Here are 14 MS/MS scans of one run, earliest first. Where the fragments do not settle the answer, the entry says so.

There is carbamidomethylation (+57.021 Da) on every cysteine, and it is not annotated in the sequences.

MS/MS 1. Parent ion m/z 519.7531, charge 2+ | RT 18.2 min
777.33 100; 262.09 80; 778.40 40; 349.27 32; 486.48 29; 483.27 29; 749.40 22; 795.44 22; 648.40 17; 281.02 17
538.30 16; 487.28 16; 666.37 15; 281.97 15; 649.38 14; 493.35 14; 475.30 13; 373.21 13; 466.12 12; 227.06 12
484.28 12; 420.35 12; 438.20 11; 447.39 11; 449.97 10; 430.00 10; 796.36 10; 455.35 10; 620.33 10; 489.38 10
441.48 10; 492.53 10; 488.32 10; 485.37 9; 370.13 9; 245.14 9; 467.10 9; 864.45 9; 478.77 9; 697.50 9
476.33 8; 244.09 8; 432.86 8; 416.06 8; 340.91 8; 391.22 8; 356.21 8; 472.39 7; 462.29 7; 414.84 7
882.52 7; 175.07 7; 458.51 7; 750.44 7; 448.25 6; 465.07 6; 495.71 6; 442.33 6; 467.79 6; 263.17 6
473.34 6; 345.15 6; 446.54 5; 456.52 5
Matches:
1. SREQFESR, 99%
Molecular formula: C42H67N15O16
Ion assignments:
777.33 100 (b6); 262.09 80 (y2); 778.40 40 (b6+i); 349.27 32 (?); 486.48 29 (?); 483.27 29 (b4-H2O); 749.40 22 (a6); 795.44 22 (y6); 648.40 17 (b5); 281.02 17 (?)
538.30 16 (y4); 487.28 16 (?); 666.37 15 (y5); 281.97 15 (?); 649.38 14 (?); 493.35 14 (?); 475.30 13 (?); 373.21 13 (b3); 466.12 12 (?); 227.06 12 (b2-NH3)
484.28 12 (?); 420.35 12 (?); 438.20 11 (?); 447.39 11 (?); 449.97 10 (?); 430.00 10 (?); 796.36 10 (y6+i); 455.35 10 (?); 620.33 10 (a5); 489.38 10 (?)
441.48 10 (?); 492.53 10 (?); 488.32 10 (?); 485.37 9 (?); 370.13 9 (?); 245.14 9 (y2-NH3); 467.10 9 (?); 864.45 9 (b7); 478.77 9 (?); 697.50 9 (?)
476.33 8 (?); 244.09 8 (b2); 432.86 8 (?); 416.06 8 (?); 340.91 8 (?); 391.22 8 (y3); 356.21 8 (b3-NH3); 472.39 7 (?); 462.29 7 (?); 414.84 7 (?)
882.52 7 (?); 175.07 7 (y1); 458.51 7 (?); 750.44 7 (?); 448.25 6 (?); 465.07 6 (?); 495.71 6 (?); 442.33 6 (?); 467.79 6 (?); 263.17 6 (?)
473.34 6 (?); 345.15 6 (a3); 446.54 5 (?); 456.52 5 (?)

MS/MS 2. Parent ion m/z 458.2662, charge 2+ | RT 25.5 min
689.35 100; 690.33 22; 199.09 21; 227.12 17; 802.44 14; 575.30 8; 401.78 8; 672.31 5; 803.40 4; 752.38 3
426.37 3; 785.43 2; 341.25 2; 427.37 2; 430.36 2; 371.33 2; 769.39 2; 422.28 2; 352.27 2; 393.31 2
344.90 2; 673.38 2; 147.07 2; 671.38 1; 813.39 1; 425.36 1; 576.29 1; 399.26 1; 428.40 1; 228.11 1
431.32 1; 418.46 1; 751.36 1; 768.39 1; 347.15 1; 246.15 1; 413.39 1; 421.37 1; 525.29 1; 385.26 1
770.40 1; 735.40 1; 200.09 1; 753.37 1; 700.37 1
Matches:
1. ILNNNTVK, 90%
Molecular formula: C39H70N12O13
Ion assignments:
689.35 100 (y6); 690.33 22 (y6+i); 199.09 21 (a2); 227.12 17 (b2); 802.44 14 (y7); 575.30 8 (y5); 401.78 8 (y7(2+)); 672.31 5 (y6-NH3); 803.40 4 (y7+i); 752.38 3 (b7-NH3)
426.37 3 (?); 785.43 2 (y7-NH3); 341.25 2 (b3); 427.37 2 (?); 430.36 2 (?); 371.33 2 (?); 769.39 2 (?); 422.28 2 (?); 352.27 2 (?); 393.31 2 (?)
344.90 2 (?); 673.38 2 (y6-NH3+i); 147.07 2 (?); 671.38 1 (?); 813.39 1 (?); 425.36 1 (?); 576.29 1 (y5+i); 399.26 1 (?); 428.40 1 (?); 228.11 1 (?)
431.32 1 (?); 418.46 1 (?); 751.36 1 (?); 768.39 1 (?); 347.15 1 (?); 246.15 1 (?); 413.39 1 (?); 421.37 1 (?); 525.29 1 (?); 385.26 1 (?)
770.40 1 (?); 735.40 1 (?); 200.09 1 (?); 753.37 1 (b7-NH3+i); 700.37 1 (?)

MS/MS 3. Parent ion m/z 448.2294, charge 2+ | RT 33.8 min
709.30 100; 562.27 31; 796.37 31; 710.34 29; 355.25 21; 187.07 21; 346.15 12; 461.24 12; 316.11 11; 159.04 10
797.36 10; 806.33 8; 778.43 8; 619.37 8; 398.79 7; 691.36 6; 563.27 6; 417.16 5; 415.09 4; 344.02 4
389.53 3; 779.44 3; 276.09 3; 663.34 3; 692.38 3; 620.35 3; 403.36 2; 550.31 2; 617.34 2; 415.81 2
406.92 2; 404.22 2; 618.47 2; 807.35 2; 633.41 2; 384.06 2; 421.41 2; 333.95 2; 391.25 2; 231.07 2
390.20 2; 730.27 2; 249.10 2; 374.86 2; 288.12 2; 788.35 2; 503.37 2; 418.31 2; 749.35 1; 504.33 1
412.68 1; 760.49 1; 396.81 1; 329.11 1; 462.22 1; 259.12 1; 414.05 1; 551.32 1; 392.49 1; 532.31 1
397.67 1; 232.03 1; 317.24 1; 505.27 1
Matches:
1. VSFTDQAK, 95%
Molecular formula: C39H62N10O14
Ion assignments:
709.30 100 (y6); 562.27 31 (y5); 796.37 31 (y7); 710.34 29 (y6+i); 355.25 21 (y6(2+)); 187.07 21 (b2); 346.15 12 (y3); 461.24 12 (y4); 316.11 11 (b3-H2O); 159.04 10 (a2)
797.36 10 (y7+i); 806.33 8 (?); 778.43 8 (y7-H2O); 619.37 8 (?); 398.79 7 (y7(2+)); 691.36 6 (y6-H2O); 563.27 6 (y5+i); 417.16 5 (b4-H2O); 415.09 4 (?); 344.02 4 (?)
389.53 3 (?); 779.44 3 (y7-H2O+i); 276.09 3 (?); 663.34 3 (?); 692.38 3 (?); 620.35 3 (?); 403.36 2 (?); 550.31 2 (b5); 617.34 2 (?); 415.81 2 (?)
406.92 2 (?); 404.22 2 (?); 618.47 2 (?); 807.35 2 (?); 633.41 2 (?); 384.06 2 (?); 421.41 2 (?); 333.95 2 (?); 391.25 2 (?); 231.07 2 (?)
390.20 2 (?); 730.27 2 (?); 249.10 2 (?); 374.86 2 (?); 288.12 2 (?); 788.35 2 (?); 503.37 2 (?); 418.31 2 (b4-H2O+i); 749.35 1 (?); 504.33 1 (?)
412.68 1 (?); 760.49 1 (?); 396.81 1 (?); 329.11 1 (?); 462.22 1 (y4+i); 259.12 1 (?); 414.05 1 (?); 551.32 1 (b5+i); 392.49 1 (?); 532.31 1 (?)
397.67 1 (?); 232.03 1 (?); 317.24 1 (?); 505.27 1 (?)

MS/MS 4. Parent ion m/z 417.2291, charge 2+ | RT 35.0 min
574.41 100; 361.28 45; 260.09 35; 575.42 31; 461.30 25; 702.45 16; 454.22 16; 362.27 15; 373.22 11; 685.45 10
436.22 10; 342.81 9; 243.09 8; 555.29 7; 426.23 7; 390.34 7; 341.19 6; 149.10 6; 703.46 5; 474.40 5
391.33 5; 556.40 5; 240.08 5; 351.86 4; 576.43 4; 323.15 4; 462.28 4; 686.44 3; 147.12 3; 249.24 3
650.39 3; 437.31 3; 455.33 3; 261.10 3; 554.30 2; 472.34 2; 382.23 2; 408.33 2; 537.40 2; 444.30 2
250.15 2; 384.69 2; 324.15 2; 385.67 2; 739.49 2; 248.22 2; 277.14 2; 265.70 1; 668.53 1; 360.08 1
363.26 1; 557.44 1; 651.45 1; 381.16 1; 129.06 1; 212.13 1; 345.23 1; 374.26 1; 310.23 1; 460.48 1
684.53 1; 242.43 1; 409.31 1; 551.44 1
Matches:
1. MQLVNTK, 90%
Molecular formula: C35H64N10O11S
Ion assignments:
574.41 100 (y5); 361.28 45 (?); 260.09 35 (b2); 575.42 31 (y5+i); 461.30 25 (y4); 702.45 16 (y6); 454.22 16 (b4-H2O); 362.27 15 (y3); 373.22 11 (b3); 685.45 10 (y6-NH3)
436.22 10 (?); 342.81 9 (y6-H2O(2+)); 243.09 8 (b2-NH3); 555.29 7 (?); 426.23 7 (?); 390.34 7 (?); 341.19 6 (?); 149.10 6 (?); 703.46 5 (y6+i); 474.40 5 (?)
391.33 5 (?); 556.40 5 (?); 240.08 5 (?); 351.86 4 (y6(2+)); 576.43 4 (?); 323.15 4 (?); 462.28 4 (y4+i); 686.44 3 (y6-NH3+i); 147.12 3 (y1); 249.24 3 (?)
650.39 3 (?); 437.31 3 (?); 455.33 3 (?); 261.10 3 (?); 554.30 2 (?); 472.34 2 (b4); 382.23 2 (?); 408.33 2 (?); 537.40 2 (?); 444.30 2 (?)
250.15 2 (?); 384.69 2 (?); 324.15 2 (?); 385.67 2 (?); 739.49 2 (?); 248.22 2 (?); 277.14 2 (?); 265.70 1 (?); 668.53 1 (?); 360.08 1 (?)
363.26 1 (y3+i); 557.44 1 (?); 651.45 1 (?); 381.16 1 (?); 129.06 1 (?); 212.13 1 (?); 345.23 1 (?); 374.26 1 (b3+i); 310.23 1 (?); 460.48 1 (?)
684.53 1 (?); 242.43 1 (?); 409.31 1 (?); 551.44 1 (?)

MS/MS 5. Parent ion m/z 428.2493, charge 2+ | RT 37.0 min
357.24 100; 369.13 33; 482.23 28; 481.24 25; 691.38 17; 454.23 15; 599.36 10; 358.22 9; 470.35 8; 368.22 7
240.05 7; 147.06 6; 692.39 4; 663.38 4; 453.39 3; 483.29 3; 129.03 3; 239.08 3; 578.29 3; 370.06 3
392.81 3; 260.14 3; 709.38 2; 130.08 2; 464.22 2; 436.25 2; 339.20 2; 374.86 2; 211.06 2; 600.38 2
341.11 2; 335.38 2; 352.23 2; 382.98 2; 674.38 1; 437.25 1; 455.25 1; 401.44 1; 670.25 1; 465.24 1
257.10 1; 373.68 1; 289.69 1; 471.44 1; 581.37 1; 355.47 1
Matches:
1. QQEIPLK, 95%
Molecular formula: C38H66N10O12
Ion assignments:
357.24 100 (y3); 369.13 33 (b3-NH3); 482.23 28 (b4-NH3); 481.24 25 (b4-H2O); 691.38 17 (b6-H2O); 454.23 15 (?); 599.36 10 (y5); 358.22 9 (?); 470.35 8 (y4); 368.22 7 (b3-H2O)
240.05 7 (b2-NH3); 147.06 6 (y1); 692.39 4 (?); 663.38 4 (?); 453.39 3 (y4-NH3); 483.29 3 (b4-NH3+i); 129.03 3 (y1-H2O); 239.08 3 (b2-H2O); 578.29 3 (b5-H2O); 370.06 3 (b3-NH3+i)
392.81 3 (?); 260.14 3 (y2); 709.38 2 (?); 130.08 2 (?); 464.22 2 (?); 436.25 2 (?); 339.20 2 (?); 374.86 2 (?); 211.06 2 (?); 600.38 2 (y5+i)
341.11 2 (?); 335.38 2 (?); 352.23 2 (?); 382.98 2 (?); 674.38 1 (?); 437.25 1 (?); 455.25 1 (?); 401.44 1 (?); 670.25 1 (?); 465.24 1 (?)
257.10 1 (?); 373.68 1 (?); 289.69 1 (?); 471.44 1 (y4+i); 581.37 1 (?); 355.47 1 (?)

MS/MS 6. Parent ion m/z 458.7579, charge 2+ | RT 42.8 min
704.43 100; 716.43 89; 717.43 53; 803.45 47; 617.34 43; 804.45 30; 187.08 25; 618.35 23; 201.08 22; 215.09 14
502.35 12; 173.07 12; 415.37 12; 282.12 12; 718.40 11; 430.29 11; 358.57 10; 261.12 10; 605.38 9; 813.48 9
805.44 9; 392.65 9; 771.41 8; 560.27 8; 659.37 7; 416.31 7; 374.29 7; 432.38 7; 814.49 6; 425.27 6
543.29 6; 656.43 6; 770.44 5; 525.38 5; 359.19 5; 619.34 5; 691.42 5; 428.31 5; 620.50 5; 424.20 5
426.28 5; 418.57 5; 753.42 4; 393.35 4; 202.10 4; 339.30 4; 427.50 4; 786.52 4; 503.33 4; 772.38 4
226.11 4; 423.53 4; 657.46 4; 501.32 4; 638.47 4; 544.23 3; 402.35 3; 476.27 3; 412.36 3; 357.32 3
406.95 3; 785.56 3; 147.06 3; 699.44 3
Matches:
1. ISVDQLNK, 99%
Molecular formula: C39H69N11O14
Ion assignments:
704.43 100 (?); 716.43 89 (y6); 717.43 53 (y6+i); 803.45 47 (y7); 617.34 43 (y5); 804.45 30 (y7+i); 187.08 25 (?); 618.35 23 (y5+i); 201.08 22 (b2); 215.09 14 (?)
502.35 12 (y4); 173.07 12 (a2); 415.37 12 (b4); 282.12 12 (b3-H2O); 718.40 11 (?); 430.29 11 (?); 358.57 10 (?); 261.12 10 (y2); 605.38 9 (?); 813.48 9 (?)
805.44 9 (?); 392.65 9 (?); 771.41 8 (?); 560.27 8 (?); 659.37 7 (?); 416.31 7 (?); 374.29 7 (y3); 432.38 7 (?); 814.49 6 (?); 425.27 6 (?)
543.29 6 (b5); 656.43 6 (b6); 770.44 5 (b7); 525.38 5 (b5-H2O); 359.19 5 (?); 619.34 5 (?); 691.42 5 (?); 428.31 5 (?); 620.50 5 (?); 424.20 5 (?)
426.28 5 (?); 418.57 5 (?); 753.42 4 (b7-NH3); 393.35 4 (?); 202.10 4 (?); 339.30 4 (?); 427.50 4 (?); 786.52 4 (?); 503.33 4 (y4+i); 772.38 4 (?)
226.11 4 (?); 423.53 4 (?); 657.46 4 (?); 501.32 4 (?); 638.47 4 (?); 544.23 3 (?); 402.35 3 (?); 476.27 3 (?); 412.36 3 (?); 357.32 3 (y3-NH3)
406.95 3 (?); 785.56 3 (?); 147.06 3 (y1); 699.44 3 (y6-NH3)

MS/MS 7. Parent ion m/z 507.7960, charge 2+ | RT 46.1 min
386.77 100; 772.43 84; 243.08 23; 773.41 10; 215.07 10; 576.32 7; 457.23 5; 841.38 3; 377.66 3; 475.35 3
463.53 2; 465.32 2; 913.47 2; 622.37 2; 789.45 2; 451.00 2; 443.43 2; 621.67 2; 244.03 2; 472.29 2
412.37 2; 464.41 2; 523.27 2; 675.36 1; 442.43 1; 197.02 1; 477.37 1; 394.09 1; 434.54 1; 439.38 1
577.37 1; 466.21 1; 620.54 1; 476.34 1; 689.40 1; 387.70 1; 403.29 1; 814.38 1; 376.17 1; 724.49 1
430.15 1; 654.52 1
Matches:
1. IEPVTLAGSK, 95%
Molecular formula: C45H79N11O15
Ion assignments:
386.77 100 (y8(2+)); 772.43 84 (y8); 243.08 23 (b2); 773.41 10 (y8+i); 215.07 10 (a2); 576.32 7 (y6); 457.23 5 (y5-H2O); 841.38 3 (?); 377.66 3 (y8-H2O(2+)); 475.35 3 (y5)
463.53 2 (?); 465.32 2 (?); 913.47 2 (?); 622.37 2 (?); 789.45 2 (?); 451.00 2 (?); 443.43 2 (?); 621.67 2 (?); 244.03 2 (?); 472.29 2 (?)
412.37 2 (?); 464.41 2 (?); 523.27 2 (?); 675.36 1 (?); 442.43 1 (?); 197.02 1 (?); 477.37 1 (?); 394.09 1 (?); 434.54 1 (?); 439.38 1 (?)
577.37 1 (y6+i); 466.21 1 (?); 620.54 1 (?); 476.34 1 (y5+i); 689.40 1 (?); 387.70 1 (?); 403.29 1 (?); 814.38 1 (?); 376.17 1 (?); 724.49 1 (?)
430.15 1 (?); 654.52 1 (?)

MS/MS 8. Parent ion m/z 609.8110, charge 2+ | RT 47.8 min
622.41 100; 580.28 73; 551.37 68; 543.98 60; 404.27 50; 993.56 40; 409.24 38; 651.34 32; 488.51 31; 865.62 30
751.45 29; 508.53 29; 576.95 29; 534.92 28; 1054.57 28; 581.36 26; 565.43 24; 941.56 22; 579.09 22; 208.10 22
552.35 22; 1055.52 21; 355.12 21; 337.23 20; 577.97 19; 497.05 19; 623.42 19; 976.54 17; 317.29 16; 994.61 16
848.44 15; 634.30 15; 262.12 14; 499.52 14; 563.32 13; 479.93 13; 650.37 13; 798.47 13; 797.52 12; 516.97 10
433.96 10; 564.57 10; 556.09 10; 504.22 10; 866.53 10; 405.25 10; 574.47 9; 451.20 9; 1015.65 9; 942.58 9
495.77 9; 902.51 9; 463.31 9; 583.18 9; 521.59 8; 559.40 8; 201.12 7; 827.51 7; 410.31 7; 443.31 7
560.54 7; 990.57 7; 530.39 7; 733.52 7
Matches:
1. QPQNEAFSGLK, 98%
Molecular formula: C53H83N15O18
Ion assignments:
622.41 100 (y6); 580.28 73 (b5-NH3); 551.37 68 (y5); 543.98 60 (?); 404.27 50 (y4); 993.56 40 (y9); 409.24 38 (?); 651.34 32 (b6-NH3); 488.51 31 (?); 865.62 30 (y8)
751.45 29 (y7); 508.53 29 (?); 576.95 29 (?); 534.92 28 (?); 1054.57 28 (b10-H2O); 581.36 26 (b5-NH3+i); 565.43 24 (?); 941.56 22 (?); 579.09 22 (?); 208.10 22 (b2-H2O)
552.35 22 (y5+i); 1055.52 21 (?); 355.12 21 (?); 337.23 20 (b3-NH3); 577.97 19 (?); 497.05 19 (?); 623.42 19 (y6+i); 976.54 17 (y9-NH3); 317.29 16 (y3); 994.61 16 (y9+i)
848.44 15 (y8-NH3); 634.30 15 (?); 262.12 14 (?); 499.52 14 (?); 563.32 13 (?); 479.93 13 (?); 650.37 13 (b6-H2O); 798.47 13 (b7-NH3); 797.52 12 (?); 516.97 10 (?)
433.96 10 (?); 564.57 10 (?); 556.09 10 (?); 504.22 10 (?); 866.53 10 (y8+i); 405.25 10 (y4+i); 574.47 9 (?); 451.20 9 (b4-NH3); 1015.65 9 (?); 942.58 9 (?)
495.77 9 (?); 902.51 9 (b8); 463.31 9 (?); 583.18 9 (?); 521.59 8 (?); 559.40 8 (?); 201.12 7 (?); 827.51 7 (?); 410.31 7 (?); 443.31 7 (?)
560.54 7 (?); 990.57 7 (?); 530.39 7 (?); 733.52 7 (y7-H2O)

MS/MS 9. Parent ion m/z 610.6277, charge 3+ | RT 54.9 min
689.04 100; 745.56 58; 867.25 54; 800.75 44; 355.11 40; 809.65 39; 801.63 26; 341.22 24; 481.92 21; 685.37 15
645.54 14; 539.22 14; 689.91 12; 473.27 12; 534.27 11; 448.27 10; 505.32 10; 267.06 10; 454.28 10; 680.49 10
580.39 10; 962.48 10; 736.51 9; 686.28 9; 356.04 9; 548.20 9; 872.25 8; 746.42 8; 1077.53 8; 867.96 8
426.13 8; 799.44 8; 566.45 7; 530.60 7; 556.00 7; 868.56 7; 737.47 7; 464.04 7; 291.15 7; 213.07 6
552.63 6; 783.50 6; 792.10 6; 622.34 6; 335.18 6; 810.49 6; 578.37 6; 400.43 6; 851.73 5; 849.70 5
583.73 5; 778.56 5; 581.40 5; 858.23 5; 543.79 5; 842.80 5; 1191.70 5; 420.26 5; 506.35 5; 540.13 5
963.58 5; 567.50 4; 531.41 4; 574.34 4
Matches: none found

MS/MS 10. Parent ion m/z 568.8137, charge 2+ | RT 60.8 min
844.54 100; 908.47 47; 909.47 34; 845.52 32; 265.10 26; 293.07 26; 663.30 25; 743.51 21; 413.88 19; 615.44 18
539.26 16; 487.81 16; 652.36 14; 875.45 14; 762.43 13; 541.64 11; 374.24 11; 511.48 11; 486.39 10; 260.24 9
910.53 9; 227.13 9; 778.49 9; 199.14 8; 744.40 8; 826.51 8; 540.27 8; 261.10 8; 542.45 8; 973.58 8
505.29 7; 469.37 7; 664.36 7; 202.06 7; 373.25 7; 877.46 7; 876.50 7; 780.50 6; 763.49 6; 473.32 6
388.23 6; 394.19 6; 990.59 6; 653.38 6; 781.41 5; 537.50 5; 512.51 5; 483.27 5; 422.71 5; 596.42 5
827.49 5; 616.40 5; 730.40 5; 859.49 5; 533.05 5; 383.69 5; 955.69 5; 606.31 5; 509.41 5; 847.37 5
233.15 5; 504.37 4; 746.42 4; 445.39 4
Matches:
1. YETQELILK, 99%
Molecular formula: C52H85N11O17
Ion assignments:
844.54 100 (y7); 908.47 47 (?); 909.47 34 (?); 845.52 32 (y7+i); 265.10 26 (a2); 293.07 26 (b2); 663.30 25 (?); 743.51 21 (y6); 413.88 19 (y7-H2O(2+)); 615.44 18 (y5)
539.26 16 (?); 487.81 16 (?); 652.36 14 (?); 875.45 14 (?); 762.43 13 (?); 541.64 11 (?); 374.24 11 (?); 511.48 11 (?); 486.39 10 (y4); 260.24 9 (y2)
910.53 9 (?); 227.13 9 (?); 778.49 9 (?); 199.14 8 (?); 744.40 8 (y6+i); 826.51 8 (y7-H2O); 540.27 8 (?); 261.10 8 (?); 542.45 8 (?); 973.58 8 (?)
505.29 7 (b4-NH3); 469.37 7 (y4-NH3); 664.36 7 (?); 202.06 7 (?); 373.25 7 (y3); 877.46 7 (b7); 876.50 7 (?); 780.50 6 (?); 763.49 6 (?); 473.32 6 (?)
388.23 6 (?); 394.19 6 (b3); 990.59 6 (b8); 653.38 6 (?); 781.41 5 (?); 537.50 5 (?); 512.51 5 (?); 483.27 5 (?); 422.71 5 (?); 596.42 5 (?)
827.49 5 (?); 616.40 5 (y5+i); 730.40 5 (?); 859.49 5 (b7-H2O); 533.05 5 (?); 383.69 5 (?); 955.69 5 (?); 606.31 5 (?); 509.41 5 (?); 847.37 5 (?)
233.15 5 (?); 504.37 4 (?); 746.42 4 (b6-H2O); 445.39 4 (?)

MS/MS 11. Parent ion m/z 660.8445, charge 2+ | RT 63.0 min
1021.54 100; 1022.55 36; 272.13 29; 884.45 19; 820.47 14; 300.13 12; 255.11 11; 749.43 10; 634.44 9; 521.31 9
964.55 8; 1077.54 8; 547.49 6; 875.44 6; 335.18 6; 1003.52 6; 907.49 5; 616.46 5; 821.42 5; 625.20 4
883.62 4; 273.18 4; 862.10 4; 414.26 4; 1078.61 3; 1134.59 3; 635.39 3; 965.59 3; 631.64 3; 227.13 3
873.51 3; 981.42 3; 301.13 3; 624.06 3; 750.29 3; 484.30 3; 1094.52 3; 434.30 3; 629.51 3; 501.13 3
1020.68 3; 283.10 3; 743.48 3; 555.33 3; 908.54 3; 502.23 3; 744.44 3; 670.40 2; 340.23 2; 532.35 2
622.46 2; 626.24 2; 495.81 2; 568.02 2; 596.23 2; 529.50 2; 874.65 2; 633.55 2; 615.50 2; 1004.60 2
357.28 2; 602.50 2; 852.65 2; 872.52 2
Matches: no confident match

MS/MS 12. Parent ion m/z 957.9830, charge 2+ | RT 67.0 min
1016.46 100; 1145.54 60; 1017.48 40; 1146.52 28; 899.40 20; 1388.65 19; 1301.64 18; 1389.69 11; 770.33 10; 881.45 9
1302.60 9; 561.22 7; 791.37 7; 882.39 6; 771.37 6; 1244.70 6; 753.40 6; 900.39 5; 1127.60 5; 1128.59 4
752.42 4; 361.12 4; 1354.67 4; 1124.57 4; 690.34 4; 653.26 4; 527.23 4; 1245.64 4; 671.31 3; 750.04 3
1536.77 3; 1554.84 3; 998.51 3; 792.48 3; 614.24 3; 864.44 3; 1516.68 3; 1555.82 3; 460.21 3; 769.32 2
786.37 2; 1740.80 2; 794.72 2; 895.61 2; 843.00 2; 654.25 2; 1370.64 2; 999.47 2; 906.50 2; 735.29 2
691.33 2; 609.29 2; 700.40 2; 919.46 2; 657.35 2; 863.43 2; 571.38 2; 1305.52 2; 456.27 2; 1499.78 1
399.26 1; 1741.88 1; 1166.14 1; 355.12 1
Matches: no reliable match

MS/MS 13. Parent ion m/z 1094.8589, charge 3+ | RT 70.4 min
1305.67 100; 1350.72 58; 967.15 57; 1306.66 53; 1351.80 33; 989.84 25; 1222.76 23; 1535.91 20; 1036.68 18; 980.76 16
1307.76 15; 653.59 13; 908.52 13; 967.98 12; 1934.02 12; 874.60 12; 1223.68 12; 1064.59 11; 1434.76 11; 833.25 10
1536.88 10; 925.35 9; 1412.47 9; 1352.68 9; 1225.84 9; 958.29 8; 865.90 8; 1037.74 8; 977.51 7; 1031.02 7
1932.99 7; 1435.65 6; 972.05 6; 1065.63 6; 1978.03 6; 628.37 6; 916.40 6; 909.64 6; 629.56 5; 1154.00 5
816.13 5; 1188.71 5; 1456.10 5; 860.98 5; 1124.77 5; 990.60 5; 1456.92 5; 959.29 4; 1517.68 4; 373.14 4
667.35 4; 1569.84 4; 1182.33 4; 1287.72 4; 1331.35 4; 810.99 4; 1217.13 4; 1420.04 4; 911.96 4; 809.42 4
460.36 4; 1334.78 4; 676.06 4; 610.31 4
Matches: no confident match

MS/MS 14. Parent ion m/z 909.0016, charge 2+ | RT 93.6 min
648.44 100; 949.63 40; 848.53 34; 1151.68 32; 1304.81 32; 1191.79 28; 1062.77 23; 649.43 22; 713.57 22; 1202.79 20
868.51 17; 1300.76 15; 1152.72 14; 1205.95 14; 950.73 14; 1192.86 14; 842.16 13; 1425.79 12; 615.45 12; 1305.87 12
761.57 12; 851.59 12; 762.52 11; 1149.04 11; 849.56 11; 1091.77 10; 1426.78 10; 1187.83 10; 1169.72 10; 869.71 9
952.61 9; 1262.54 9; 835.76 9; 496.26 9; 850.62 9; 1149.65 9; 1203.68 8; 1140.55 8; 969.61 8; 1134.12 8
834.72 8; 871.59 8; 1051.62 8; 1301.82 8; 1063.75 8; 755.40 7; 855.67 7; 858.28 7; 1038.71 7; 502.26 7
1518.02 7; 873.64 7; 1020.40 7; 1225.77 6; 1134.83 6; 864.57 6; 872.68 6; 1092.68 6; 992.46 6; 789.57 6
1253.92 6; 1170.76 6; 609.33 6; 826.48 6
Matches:
1. NGQNVIEITSIPFGISK, 90%
Molecular formula: C81H133N21O26
Ion assignments:
648.44 100 (y6); 949.63 40 (y9); 848.53 34 (y8); 1151.68 32 (b11-H2O); 1304.81 32 (y12); 1191.79 28 (y11); 1062.77 23 (y10); 649.43 22 (y6+i); 713.57 22 (?); 1202.79 20 (?)
868.51 17 (b8); 1300.76 15 (?); 1152.72 14 (b11-H2O+i); 1205.95 14 (?); 950.73 14 (y9+i); 1192.86 14 (y11+i); 842.16 13 (?); 1425.79 12 (?); 615.45 12 (?); 1305.87 12 (y12+i)
761.57 12 (y7); 851.59 12 (b8-NH3); 762.52 11 (?); 1149.04 11 (?); 849.56 11 (y8+i); 1091.77 10 (?); 1426.78 10 (?); 1187.83 10 (?); 1169.72 10 (b11); 869.71 9 (b8+i)
952.61 9 (b9-NH3); 1262.54 9 (?); 835.76 9 (?); 496.26 9 (b5-NH3); 850.62 9 (?); 1149.65 9 (?); 1203.68 8 (?); 1140.55 8 (?); 969.61 8 (b9); 1134.12 8 (?)
834.72 8 (?); 871.59 8 (?); 1051.62 8 (?); 1301.82 8 (?); 1063.75 8 (y10+i); 755.40 7 (b7); 855.67 7 (?); 858.28 7 (?); 1038.71 7 (b10-H2O); 502.26 7 (?)
1518.02 7 (y14); 873.64 7 (?); 1020.40 7 (?); 1225.77 6 (?); 1134.83 6 (?); 864.57 6 (?); 872.68 6 (?); 1092.68 6 (?); 992.46 6 (?); 789.57 6 (?)
1253.92 6 (?); 1170.76 6 (b11+i); 609.33 6 (b6-NH3); 826.48 6 (?)

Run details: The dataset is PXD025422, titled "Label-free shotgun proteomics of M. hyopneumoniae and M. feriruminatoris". The study covers Mesomycoplasma hyopneumoniae 232 and Mycoplasma feriruminatoris. The sample: strain: 232; material: cells; medium: Hayflick medium without glucose with 0.5% sodium pyruvate; time: 48 h growth. For digestion, trypsin was used. MS instrument: LTQ Orbitrap Velos | fragmentation: CID. Expect fragment mass errors of up to 0.5 m/z.